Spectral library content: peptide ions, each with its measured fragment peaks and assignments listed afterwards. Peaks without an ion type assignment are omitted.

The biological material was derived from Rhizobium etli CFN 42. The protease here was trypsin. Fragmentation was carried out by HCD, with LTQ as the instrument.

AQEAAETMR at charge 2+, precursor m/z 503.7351
158.0928 2 y1-NH3
172.1084 2 a2
173.0923 2 int EA-CO
175.1194 17 y1
183.0768 27 b2-NH3
200.1034 38 b2
201.0877 3 int EA
240.0985 2 int QE-H2O
258.1087 3 int QE
306.1599 2 y2
311.1349 2 b3-H2O
312.1197 7 b3-NH3
329.1461 9 b3
383.1563 3 b4-NH3
400.1837 2 b4
407.2077 12 y3
459.2118 10 y8-H2O(2+)
536.2507 12 y4
607.2880 24 y5
678.3252 44 y6
789.3564 8 y7-H2O
807.3680 100 y7
918.4003 18 y8-NH3
Conf.: almost certain, 99%